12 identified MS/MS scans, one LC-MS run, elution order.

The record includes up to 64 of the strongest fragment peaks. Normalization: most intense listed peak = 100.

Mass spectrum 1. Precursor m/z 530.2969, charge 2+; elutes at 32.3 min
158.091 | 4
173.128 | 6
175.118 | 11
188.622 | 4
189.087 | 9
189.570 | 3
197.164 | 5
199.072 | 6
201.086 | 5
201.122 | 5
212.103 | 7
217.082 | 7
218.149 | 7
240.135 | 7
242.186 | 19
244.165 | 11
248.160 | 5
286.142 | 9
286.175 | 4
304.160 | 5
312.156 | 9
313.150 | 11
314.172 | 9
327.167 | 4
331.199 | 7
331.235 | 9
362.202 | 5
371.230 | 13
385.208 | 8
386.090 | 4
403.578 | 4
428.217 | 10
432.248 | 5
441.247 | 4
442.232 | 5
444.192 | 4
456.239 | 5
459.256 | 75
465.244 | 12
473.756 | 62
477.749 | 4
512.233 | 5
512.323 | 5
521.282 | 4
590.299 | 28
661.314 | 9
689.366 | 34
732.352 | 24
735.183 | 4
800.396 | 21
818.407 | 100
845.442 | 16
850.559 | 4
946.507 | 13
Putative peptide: IKEVMPNTK
Estimated probability: 99%
Other contenders: none in contention
Modified residues: none
Molecular formula: C46H82N12O14S
Calculated monoisotopic mass: 1058.5794 Da
Precursor error: -0.2 ppm
Neutral mass: 1058.579 Da
Annotation:
- y7+, 818.41
- y4+, 459.26
- y8++, 473.76
- y6+, 689.37
- y5+, 590.30
- y7-H2O+, 800.40
- b2+, 242.19
- y8+, 946.51
- b3+, 371.23
- y8-NH3++, 465.24
- PNT internal, 313.15
- PN internal, 212.10
- y4-NH3+, 442.23
- y3+, 362.20
- y2+, 248.16
- y4-H2O+, 441.25
- MPNT internal, 444.19

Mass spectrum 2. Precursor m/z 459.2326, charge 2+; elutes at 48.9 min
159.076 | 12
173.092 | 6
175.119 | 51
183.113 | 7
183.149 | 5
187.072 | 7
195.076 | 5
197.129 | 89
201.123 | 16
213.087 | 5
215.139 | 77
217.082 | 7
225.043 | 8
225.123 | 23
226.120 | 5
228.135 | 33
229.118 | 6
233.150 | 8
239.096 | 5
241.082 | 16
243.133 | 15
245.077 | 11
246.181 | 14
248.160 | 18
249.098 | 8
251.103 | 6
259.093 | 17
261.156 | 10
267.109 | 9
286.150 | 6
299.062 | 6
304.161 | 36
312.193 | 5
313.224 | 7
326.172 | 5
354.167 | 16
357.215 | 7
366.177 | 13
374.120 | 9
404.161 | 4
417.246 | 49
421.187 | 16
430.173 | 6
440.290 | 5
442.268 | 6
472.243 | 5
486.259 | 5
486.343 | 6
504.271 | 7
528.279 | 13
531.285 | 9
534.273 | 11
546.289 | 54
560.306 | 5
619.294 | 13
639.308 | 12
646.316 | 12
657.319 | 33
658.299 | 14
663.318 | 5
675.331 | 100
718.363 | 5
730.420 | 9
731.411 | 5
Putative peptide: EIEELER
Estimated probability: 99%
Other contenders: none in contention
Modified residues: none
Molecular formula: C38H64N10O16
Calculated monoisotopic mass: 916.4502 Da
Precursor error: +0.5 ppm
Neutral mass: 916.451 Da
Annotation:
- y5+, 675.33
- a2+, 215.14
- y4+, 546.29
- y1+, 175.12
- y3+, 417.25
- y2+, 304.16
- y5-H2O+, 657.32
- b2-H2O+, 225.12
- EE internal, 259.09
- EE-H2O internal, 241.08
- b3-H2O+, 354.17
- b2+, 243.13
- y5-NH3+, 658.30
- y4-H2O+, 528.28
- y2-H2O+, 286.15

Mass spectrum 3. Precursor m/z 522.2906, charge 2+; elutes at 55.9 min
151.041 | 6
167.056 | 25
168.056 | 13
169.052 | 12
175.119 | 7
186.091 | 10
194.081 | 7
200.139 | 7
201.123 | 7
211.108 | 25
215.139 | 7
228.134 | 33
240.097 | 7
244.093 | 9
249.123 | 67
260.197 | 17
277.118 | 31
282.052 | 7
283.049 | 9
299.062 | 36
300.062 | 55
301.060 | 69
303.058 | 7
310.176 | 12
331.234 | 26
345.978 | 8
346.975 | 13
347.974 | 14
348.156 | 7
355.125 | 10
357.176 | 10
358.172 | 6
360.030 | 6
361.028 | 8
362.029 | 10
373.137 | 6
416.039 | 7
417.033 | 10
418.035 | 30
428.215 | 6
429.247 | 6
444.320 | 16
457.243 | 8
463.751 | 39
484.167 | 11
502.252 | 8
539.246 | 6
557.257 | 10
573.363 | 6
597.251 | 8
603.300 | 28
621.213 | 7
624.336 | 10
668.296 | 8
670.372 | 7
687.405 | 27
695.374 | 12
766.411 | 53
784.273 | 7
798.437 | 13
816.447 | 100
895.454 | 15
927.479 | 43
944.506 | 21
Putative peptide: VQENELALK
Estimated probability: 99%
Other contenders: none in contention
Modified residues: none
Molecular formula: C45H78N12O16
Calculated monoisotopic mass: 1042.5659 Da
Precursor error: +0.7 ppm
Neutral mass: 1042.567 Da
Annotation:
- y7+, 816.45
- y8-NH3+, 927.48
- y8-H2O++, 463.75
- b2+, 228.13
- y6+, 687.41
- y3+, 331.23
- b2-NH3+, 211.11
- y8+, 944.51
- y2+, 260.20
- y4+, 444.32
- y7-H2O+, 798.44
- b3+, 357.18
- ENE-H2O internal, 355.13
- y6-NH3+, 670.37
- a2+, 200.14
- y5+, 573.36
- NELA internal, 428.22
- ENE internal, 373.14

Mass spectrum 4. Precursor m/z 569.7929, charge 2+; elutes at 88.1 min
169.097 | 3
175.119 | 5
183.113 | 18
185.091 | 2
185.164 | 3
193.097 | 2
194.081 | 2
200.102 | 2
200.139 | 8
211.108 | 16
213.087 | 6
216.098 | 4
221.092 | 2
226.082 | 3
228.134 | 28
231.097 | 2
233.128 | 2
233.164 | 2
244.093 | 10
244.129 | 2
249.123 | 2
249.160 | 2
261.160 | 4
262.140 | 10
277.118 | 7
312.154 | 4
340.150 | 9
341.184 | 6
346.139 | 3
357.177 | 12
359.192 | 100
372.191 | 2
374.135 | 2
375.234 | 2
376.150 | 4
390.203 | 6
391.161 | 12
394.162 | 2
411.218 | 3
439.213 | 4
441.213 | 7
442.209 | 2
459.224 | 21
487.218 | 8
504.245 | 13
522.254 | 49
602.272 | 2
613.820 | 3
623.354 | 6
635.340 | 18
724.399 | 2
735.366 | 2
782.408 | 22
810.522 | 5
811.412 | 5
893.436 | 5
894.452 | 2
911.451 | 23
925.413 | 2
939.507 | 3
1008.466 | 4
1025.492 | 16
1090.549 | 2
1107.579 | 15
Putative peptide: LNEFIYPDK
Estimated probability: 99%
Other contenders: none in contention
Modified residues: none
Molecular formula: C54H79N11O16
Calculated monoisotopic mass: 1137.5706 Da
Precursor error: +0.5 ppm
Neutral mass: 1137.571 Da
Annotation:
- y3+, 359.19
- y4+, 522.25
- b2+, 228.13
- y7+, 911.45
- y6+, 782.41
- y5+, 635.34
- y8+, 1025.49
- b2-NH3+, 211.11
- b4+, 504.25
- NEF internal, 391.16
- b3+, 357.18
- NE internal, 244.09
- y2+, 262.14
- b3-NH3+, 340.15
- b4-NH3+, 487.22
- a2+, 200.14
- EF internal, 277.12
- y3-H2O+, 341.18
- EFI internal, 390.20
- PD internal, 213.09
- y7-H2O+, 893.44
- y8-NH3+, 1008.47
- NE-CO internal, 216.10
- YPD internal, 376.15
- FI internal, 261.16
- NE-H2O internal, 226.08
- EF-CO internal, 249.12
- PD-CO internal, 185.09
- FI-CO internal, 233.16
- EFI-H2O internal, 372.19
- y2-H2O+, 244.13

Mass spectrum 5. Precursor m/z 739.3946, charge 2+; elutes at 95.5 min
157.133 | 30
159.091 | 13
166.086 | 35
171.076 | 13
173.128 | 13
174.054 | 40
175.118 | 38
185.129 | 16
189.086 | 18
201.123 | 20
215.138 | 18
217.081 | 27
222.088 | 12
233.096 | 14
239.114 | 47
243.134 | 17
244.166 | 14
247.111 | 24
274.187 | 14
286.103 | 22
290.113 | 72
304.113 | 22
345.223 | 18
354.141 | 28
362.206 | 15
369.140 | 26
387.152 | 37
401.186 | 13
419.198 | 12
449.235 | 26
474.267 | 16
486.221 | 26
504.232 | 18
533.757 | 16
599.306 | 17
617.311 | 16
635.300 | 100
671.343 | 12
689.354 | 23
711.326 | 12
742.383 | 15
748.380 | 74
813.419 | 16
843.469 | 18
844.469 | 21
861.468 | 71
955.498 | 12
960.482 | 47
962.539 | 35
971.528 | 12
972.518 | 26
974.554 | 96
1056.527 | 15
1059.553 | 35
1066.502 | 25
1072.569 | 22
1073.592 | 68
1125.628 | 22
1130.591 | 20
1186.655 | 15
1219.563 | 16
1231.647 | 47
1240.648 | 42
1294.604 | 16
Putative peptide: TDSTVLILGESGTGK
Estimated probability: 90%
Other contenders: none in contention
Modified residues: none
Molecular formula: C62H108N16O25
Calculated monoisotopic mass: 1476.7672 Da
Precursor error: +5.1 ppm
Neutral mass: 1476.775 Da
Annotation:
- y7+, 635.30
- y10+, 974.55
- y8+, 748.38
- y9+, 861.47
- b4-H2O+, 387.15
- b2+, 217.08
- b5-H2O+, 486.22
- y5+, 449.24
- b3-H2O+, 286.10
- b3+, 304.11
- b5+, 504.23
- b8+, 843.47
- a2+, 189.09
- b6-H2O+, 599.31
- b6+, 617.31
- y4+, 362.21

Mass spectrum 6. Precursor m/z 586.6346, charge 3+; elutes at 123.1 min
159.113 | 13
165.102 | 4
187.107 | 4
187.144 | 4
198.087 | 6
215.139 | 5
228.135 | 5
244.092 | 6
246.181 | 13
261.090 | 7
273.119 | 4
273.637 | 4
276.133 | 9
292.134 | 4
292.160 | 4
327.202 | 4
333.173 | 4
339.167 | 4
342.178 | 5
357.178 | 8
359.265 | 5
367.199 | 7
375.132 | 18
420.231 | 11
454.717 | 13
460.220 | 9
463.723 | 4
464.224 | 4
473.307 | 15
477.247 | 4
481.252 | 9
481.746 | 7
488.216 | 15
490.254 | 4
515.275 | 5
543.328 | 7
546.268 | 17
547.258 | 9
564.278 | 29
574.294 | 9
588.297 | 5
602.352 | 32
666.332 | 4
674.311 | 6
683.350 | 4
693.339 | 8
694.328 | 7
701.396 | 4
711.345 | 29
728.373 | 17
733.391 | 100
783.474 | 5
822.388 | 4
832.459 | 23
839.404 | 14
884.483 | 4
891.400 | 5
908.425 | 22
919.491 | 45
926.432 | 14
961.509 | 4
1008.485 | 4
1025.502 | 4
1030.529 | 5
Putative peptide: KYQGSFQSVMENLVK
Estimated probability: 99%
Other contenders: none in contention
Modified residues: none
Molecular formula: C78H124N20O24S
Calculated monoisotopic mass: 1756.8818 Da
Precursor error: +0.1 ppm
Neutral mass: 1756.882 Da
Annotation:
- y6+, 733.39
- y8+, 919.49
- y5+, 602.35
- b6+, 711.35
- b5+, 564.28
- y7+, 832.46
- b8-H2O+, 908.43
- MEN internal, 375.13
- b5-H2O+, 546.27
- y4+, 473.31
- MENL internal, 488.22
- b7+, 839.40
- b8+, 926.43
- SV-CO internal, 159.11
- b8-H2O++, 454.72
- y2+, 246.18
- FQ internal, 276.13
- b4-NH3+, 460.22
- ENL internal, 357.18
- b6-H2O+, 693.34
- y6++, 367.20
- ME internal, 261.09
- EN internal, 244.09
- y3+, 359.27
- y9-NH3+, 1030.53
- NL internal, 228.14
- y9-H2O++, 515.28
- b9+, 1025.50
- b4+, 477.25
- b9-NH3+, 1008.49
- QGS internal, 273.12
- a6+, 683.35
- NLV internal, 327.20
- b8++ isotope, 464.22
- b8++, 463.72
- b5-H2O++, 273.64
- ENL-H2O internal, 339.17
- SV internal, 187.11

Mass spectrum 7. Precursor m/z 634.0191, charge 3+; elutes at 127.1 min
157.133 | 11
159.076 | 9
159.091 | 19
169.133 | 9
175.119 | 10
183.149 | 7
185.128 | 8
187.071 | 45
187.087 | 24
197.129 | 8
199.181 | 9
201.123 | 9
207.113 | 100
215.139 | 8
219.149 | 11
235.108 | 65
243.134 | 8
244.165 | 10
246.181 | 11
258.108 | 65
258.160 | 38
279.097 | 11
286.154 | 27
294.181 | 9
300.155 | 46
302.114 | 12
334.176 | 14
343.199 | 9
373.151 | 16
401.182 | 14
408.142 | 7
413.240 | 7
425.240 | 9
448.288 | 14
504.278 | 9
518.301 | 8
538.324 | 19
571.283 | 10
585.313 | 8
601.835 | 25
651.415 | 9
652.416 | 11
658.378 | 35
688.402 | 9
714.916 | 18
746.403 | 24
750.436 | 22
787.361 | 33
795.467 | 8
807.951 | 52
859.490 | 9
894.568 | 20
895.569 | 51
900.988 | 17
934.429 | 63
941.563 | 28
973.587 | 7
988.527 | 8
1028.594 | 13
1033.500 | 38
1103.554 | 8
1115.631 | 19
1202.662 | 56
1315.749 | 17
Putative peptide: VWDALISSSPLKEEVVK
Estimated probability: 99%
Other contenders: none in contention
Modified residues: none
Molecular formula: C87H142N20O27
Calculated monoisotopic mass: 1899.0353 Da
Precursor error: +0.1 ppm
Neutral mass: 1899.035 Da
Annotation:
- y11+, 1202.66
- y15++, 807.95
- DAL internal, 300.16
- a2+, 258.16
- y12++, 658.38
- y8+, 941.56
- b2+, 286.15
- y11++, 601.84
- y14++, 750.44
- imm. W, 159.09
- y10+, 1115.63
- y13++, 714.92
- y12+, 1315.75
- y16++, 900.99
- WDA internal, 373.15
- b3+, 401.18
- y9+, 1028.59
- y2+, 246.18
- DALI internal, 413.24

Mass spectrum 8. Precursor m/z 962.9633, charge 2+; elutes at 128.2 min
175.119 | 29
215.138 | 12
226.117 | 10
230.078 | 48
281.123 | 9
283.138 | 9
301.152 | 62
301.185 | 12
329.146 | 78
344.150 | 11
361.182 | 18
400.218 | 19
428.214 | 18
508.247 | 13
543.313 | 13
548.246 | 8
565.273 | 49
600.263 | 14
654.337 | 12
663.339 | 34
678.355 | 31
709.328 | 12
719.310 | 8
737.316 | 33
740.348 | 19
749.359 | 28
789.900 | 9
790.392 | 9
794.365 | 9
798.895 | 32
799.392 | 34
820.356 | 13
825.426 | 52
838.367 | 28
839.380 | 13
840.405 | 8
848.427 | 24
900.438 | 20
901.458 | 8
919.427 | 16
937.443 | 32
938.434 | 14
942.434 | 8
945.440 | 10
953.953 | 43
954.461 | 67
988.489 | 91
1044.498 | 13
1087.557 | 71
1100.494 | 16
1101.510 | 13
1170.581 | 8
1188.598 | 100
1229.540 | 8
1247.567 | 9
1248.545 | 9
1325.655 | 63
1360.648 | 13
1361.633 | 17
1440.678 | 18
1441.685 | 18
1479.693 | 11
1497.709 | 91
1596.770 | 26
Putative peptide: GGDVVGDHTVYFLGFGER
Estimated probability: 99%
Other contenders: none in contention
Modified residues: none
Molecular formula: C87H125N23O27
Calculated monoisotopic mass: 1923.9115 Da
Precursor error: +0.3 ppm
Neutral mass: 1923.912 Da
Annotation:
- y10+, 1188.60
- y8+, 988.49
- y13+, 1497.71
- b4+, 329.15
- y9+, 1087.56
- p-NH3++, 954.46
- y11+, 1325.66
- a4+, 301.15
- y7+, 825.43
- y5+, 565.27
- b3+, 230.08
- p-H2O++, 953.95
- y14++ isotope, 799.39
- y11++, 663.34
- b8+, 737.32
- b10+, 937.44
- y14++, 798.90
- y6+, 678.36
- y1+, 175.12
- b9+, 838.37
- y13++, 749.36
- y14+, 1596.77
- y15++, 848.43
- y13-H2O++, 740.35
- a5+, 400.22
- y3+, 361.18
- b5+, 428.21
- y12+ isotope, 1441.69
- y12+, 1440.68
- b10-H2O+, 919.43
- b11+, 1100.49
- b7+, 600.26
- b13+, 1360.65
- b9-H2O+, 820.36
- y4+, 508.25
- a8+, 709.33
- y11-H2O++, 654.34
- y13-H2O+, 1479.69
- y3-NH3+, 344.15
- b12+, 1247.57
- y10-H2O+, 1170.58
- b12-H2O+, 1229.54
- b8-H2O+, 719.31
- y5-NH3+, 548.25

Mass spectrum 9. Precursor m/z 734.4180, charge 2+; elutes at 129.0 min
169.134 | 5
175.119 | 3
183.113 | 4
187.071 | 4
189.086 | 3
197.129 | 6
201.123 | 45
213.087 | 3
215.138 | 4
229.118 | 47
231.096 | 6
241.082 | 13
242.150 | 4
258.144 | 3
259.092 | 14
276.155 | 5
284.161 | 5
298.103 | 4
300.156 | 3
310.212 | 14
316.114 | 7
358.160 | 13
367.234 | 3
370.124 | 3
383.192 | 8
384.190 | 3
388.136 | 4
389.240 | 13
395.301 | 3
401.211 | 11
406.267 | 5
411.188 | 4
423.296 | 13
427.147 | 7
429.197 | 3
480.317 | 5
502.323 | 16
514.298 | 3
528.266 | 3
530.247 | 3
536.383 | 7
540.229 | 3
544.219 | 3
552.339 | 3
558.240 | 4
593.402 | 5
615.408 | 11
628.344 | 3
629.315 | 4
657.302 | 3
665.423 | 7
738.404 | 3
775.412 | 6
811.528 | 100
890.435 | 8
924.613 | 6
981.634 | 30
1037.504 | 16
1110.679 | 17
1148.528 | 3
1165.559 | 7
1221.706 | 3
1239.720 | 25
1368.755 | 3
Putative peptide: VEEEGLPVIILEK
Estimated probability: 99%
Other contenders: none in contention
Modified residues: none
Molecular formula: C67H114N14O22
Calculated monoisotopic mass: 1466.8232 Da
Precursor error: -1.2 ppm
Neutral mass: 1466.821 Da
Annotation:
- y7+, 811.53
- b2+, 229.12
- a2+, 201.12
- y9+, 981.63
- y11+, 1239.72
- y10+, 1110.68
- y4+, 502.32
- EE internal, 259.09
- LPV internal, 310.21
- LPVI internal, 423.30
- EE-H2O internal, 241.08
- b3+, 358.16
- y3+, 389.24
- y5+, 615.41
- EEG internal, 316.11
- PVIILE internal, 665.42
- PVIIL internal, 536.38
- y8+, 924.61
- PV internal, 197.13
- EE-CO internal, 231.10
- y7++, 406.27
- PV-CO internal, 169.13
- y2+, 276.16
- EEG-H2O internal, 298.10
- EEE internal, 388.14
- EG internal, 187.07
- EGL internal, 300.16
- y12+, 1368.76
- GLPV internal, 367.23
- y11-H2O+, 1221.71
- y2-H2O+, 258.14
- EEGL internal, 429.20
- EEE-H2O internal, 370.12

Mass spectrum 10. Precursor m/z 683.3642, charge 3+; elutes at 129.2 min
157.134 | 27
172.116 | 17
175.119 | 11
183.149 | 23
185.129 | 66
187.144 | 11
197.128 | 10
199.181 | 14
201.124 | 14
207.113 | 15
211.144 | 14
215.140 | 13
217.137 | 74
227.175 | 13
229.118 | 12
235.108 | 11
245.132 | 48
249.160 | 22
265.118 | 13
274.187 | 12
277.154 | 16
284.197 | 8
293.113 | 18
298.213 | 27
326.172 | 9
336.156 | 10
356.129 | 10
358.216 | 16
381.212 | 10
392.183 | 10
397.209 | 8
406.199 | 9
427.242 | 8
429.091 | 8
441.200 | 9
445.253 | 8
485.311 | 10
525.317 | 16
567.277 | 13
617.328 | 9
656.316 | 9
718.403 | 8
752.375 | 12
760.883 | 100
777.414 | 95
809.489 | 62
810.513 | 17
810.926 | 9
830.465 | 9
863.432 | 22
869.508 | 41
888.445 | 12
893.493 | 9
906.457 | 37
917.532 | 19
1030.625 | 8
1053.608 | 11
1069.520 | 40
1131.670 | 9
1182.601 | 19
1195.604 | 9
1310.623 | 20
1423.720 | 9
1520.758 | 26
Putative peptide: MLIAVPLDDTNFSENLKK
Estimated probability: 90%
Other contenders: none in contention
Modified residues: none
Molecular formula: C91H150N22O29S
Calculated monoisotopic mass: 2047.0660 Da
Precursor error: +2.3 ppm
Neutral mass: 2047.071 Da
Annotation:
- y13++, 760.88
- a2+, 217.14
- b2+, 245.13
- y13+, 1520.76
- y11+, 1310.62
- b3+, 358.22
- y13-NH3++, 752.38
- y4-NH3+, 485.31
- y10+, 1195.60
- PLD internal, 326.17
- PLDD internal, 441.20
- IAV internal, 284.20
- y6+, 718.40
Another precursor seems to contribute: LALYEPLGEFSK (2+), giving b2+ 185.13, b3+ 298.21, y3+ 381.21, y5+ 567.28, y7+ 777.41, y8+ 906.46, y9+ 1069.52, y10+ 1182.60

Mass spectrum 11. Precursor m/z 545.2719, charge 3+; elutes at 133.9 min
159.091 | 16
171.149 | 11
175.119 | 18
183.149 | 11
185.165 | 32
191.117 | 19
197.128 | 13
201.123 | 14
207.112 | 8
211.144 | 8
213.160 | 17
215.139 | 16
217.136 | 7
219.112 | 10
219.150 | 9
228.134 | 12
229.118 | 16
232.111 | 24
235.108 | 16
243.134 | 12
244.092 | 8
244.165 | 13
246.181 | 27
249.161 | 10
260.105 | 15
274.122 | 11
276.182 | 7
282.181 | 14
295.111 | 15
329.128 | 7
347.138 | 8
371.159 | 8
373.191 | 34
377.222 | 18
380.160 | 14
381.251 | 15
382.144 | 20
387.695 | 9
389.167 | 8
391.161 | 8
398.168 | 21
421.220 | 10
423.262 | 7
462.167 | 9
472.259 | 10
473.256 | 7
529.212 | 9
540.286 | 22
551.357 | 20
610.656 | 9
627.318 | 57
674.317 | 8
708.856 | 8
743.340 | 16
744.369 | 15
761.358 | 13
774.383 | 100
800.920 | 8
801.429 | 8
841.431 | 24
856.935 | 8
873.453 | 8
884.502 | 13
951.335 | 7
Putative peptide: VLC(cam)VSDSVFSYMVK
Estimated probability: 99%
Other contenders: none in contention
Modified residues: carbamidomethylation on C3
Molecular formula: C73H116N16O22S2
Calculated monoisotopic mass: 1632.7892 Da
Precursor error: +2.9 ppm
Neutral mass: 1632.794 Da
Annotation:
- y6+, 774.38
- y5+, 627.32
- b3+, 373.19
- a2+, 185.17
- y2+, 246.18
- y4+, 540.29
- FSY internal, 398.17
- SYM internal, 382.14
- y3+, 377.22
- b2+, 213.16
- b7-H2O+, 743.34
- FSY-H2O internal, 380.16
- b7+, 761.36
- b4+, 472.26
- FSYM internal, 529.21
- C(cam)VSD internal, 462.17
- y6++, 387.70
- VSDS internal, 389.17
- C(cam)VS internal, 347.14
- y7+, 873.45
- b6+, 674.32
- C(cam)VS-H2O internal, 329.13

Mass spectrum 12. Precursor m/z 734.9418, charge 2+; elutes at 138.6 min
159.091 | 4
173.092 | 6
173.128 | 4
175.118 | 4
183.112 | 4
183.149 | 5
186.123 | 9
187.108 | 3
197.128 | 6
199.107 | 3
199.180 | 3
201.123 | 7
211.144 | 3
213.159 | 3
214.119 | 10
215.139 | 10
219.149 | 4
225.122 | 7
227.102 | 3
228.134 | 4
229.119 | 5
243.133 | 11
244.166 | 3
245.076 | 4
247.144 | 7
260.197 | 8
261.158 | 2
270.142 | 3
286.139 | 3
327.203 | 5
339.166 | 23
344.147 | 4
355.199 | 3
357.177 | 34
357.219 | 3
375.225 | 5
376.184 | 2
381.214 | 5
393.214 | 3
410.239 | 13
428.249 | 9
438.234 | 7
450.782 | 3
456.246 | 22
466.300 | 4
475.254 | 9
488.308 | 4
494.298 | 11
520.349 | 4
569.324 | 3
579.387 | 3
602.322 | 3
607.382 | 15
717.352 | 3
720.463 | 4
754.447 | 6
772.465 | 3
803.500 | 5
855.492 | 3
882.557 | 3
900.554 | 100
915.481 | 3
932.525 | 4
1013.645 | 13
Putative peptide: ELNVIPPSVLIFK
Estimated probability: 98%
Other contenders: none in contention
Modified residues: none
Molecular formula: C71H117N15O18
Calculated monoisotopic mass: 1467.8701 Da
Precursor error: -0.7 ppm
Neutral mass: 1467.869 Da
Annotation:
- y8+, 900.55
- b3+, 357.18
- b3-H2O+, 339.17
- b4+, 456.25
- PPSVLI internal, 607.38
- y9+, 1013.65
- PPSVL internal, 494.30
- b2+, 243.13
- a2+, 215.14
- NV internal, 214.12
- NV-CO internal, 186.12
- a4+, 428.25
- b4-H2O+, 438.23
- b2-H2O+, 225.12
- y7+, 803.50
- IP-CO internal, 183.15
- PPSV internal, 381.21
- LNV internal, 327.20
- LN internal, 228.13
- y4+, 520.35
- y8++, 450.78
- IP internal, 211.14
- SV internal, 187.11
- y8-H2O+, 882.56
- b5+, 569.32
- VI internal, 213.16
- IF internal, 261.16

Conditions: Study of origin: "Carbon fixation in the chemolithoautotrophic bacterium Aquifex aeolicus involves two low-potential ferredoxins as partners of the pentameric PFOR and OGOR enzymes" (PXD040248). The sample was obtained from Aquifex aeolicus. Sample details: strain: VF5; material: cells; medium: SME mineral medium with thiosulfate under H2/CO2; time: late exponential phase; extract: total protein extract (5% SDS), S-Trap digestion. The enzyme used for digestion was trypsin. Instrument: Q Exactive (fragmentation by HCD).